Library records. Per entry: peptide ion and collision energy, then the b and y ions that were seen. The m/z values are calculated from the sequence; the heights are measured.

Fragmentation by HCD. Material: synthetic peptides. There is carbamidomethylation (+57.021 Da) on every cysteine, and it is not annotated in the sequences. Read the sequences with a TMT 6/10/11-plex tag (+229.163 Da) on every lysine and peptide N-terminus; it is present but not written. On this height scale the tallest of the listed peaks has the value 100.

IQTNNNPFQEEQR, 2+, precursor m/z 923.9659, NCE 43
175.119  69 "y1",
303.178  87 "y2",
343.254  100 "b1",
432.220  30 "y3",
471.313  71 "b2",
561.263  11 "y4",
572.361  18 "b3",
686.403  23 "b4",
689.321  9 "y5",
800.446  31 "b5",
836.390  4 "y6",
914.489  31 "b6",
933.442  25 "y7",
1011.542  2 "b7",
1047.485  6 "y8",
1158.610  2 "b8",
1161.528  5 "y9",
1275.571  5 "y10",
1376.619  4 "y11",
1504.677  4 "y12"

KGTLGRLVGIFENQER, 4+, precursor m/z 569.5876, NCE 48
175.119  100 "y1",
294.218  6 "b1++",
304.162  11 "y2",
322.728  4 "b2++",
357.906  13 "b6+++",
373.252  24 "b3++",
395.601  2 "b7+++",
429.794  17 "b4++",
432.220  11 "y3",
447.631  19 "b9+++",
458.305  29 "b5++",
485.325  14 "b10+++",
534.348  10 "b11+++",
536.356  6 "b6++",
546.263  39 "y4",
577.362  9 "b12+++",
587.428  4 "b1",
592.898  6 "b7++",
615.377  5 "b13+++",
642.432  5 "b8++",
670.943  16 "b9++",
675.306  20 "y5",
727.485  6 "b10++",
745.497  2 "b3",
765.923  2 "y13++",
801.019  3 "b11++",
822.374  27 "y6",
865.540  2 "b12++",
915.603  2 "b5",
935.458  6 "y7",
992.480  20 "y8",
1091.548  9 "y9",
1204.632  8 "y10"

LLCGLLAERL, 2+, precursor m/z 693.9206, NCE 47
132.102  9 "y1",
288.203  36 "y2",
343.254  82 "b1",
417.246  9 "y3",
456.338  32 "b2",
488.283  18 "y4",
601.367  16 "y5",
616.369  27 "b3",
673.390  100 "b4",
771.472  10 "y7",
786.474  81 "b5",
899.559  17 "b6",
931.503  35 "y8",
970.596  7 "b7",
1044.587  18 "y9"

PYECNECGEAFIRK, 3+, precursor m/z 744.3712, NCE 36
323.234  4 "y3++",
376.276  76 "y1",
396.768  5 "y4++",
432.287  100 "y5++",
490.286  34 "b2",
496.808  3 "y6++",
525.319  13 "y7++",
532.377  5 "y2",
605.334  47 "y8++",
619.329  54 "b3",
645.461  6 "y3",
669.856  10 "y9++",
726.877  17 "y10++",
779.360  31 "b4",
792.529  9 "y4",
806.892  48 "y11++",
863.566  20 "y5",
871.414  37 "y12++",
893.402  34 "b5",
928.419  16 "b13++",
952.945  29 "y13++",
1022.445  54 "b6",
1049.630  17 "y7",
1182.476  14 "b7",
1209.661  24 "y8",
1239.497  14 "b8",
1368.540  28 "b9",
1439.577  11 "b10",
1452.747  7 "y10",
1586.645  6 "b11",
1612.777  9 "y11",
1699.729  3 "b12",
1741.820  4 "y12"

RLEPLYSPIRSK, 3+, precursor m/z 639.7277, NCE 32
310.208  2 "y3++",
314.703  7 "b3++",
376.276  13 "y1",
386.271  33 "b1",
415.276  13 "y5++",
419.771  7 "b5++",
458.793  6 "y6++",
463.308  16 "y2",
499.355  6 "b2",
501.303  14 "b6++",
540.324  4 "y7++",
544.819  23 "b7++",
593.345  4 "b8++",
628.398  47 "b3",
645.393  100 "y9++",
649.887  5 "b9++",
709.914  12 "y10++",
727.938  12 "b10++",
766.456  38 "y11++",
771.454  4 "b11++",
829.546  2 "y5",
838.535  3 "b5",
916.578  2 "y6",
1001.598  3 "b6",
1088.630  5 "b7"

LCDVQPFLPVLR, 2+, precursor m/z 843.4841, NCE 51
175.119  38 "y1",
288.203  6 "y2",
343.254  25 "b1",
387.271  1 "y3",
484.324  10 "y4",
503.285  13 "b2",
597.408  2 "y5",
618.312  100 "b3",
717.380  18 "b4",
841.529  2 "y7",
845.439  15 "b5",
1068.656  1 "y9"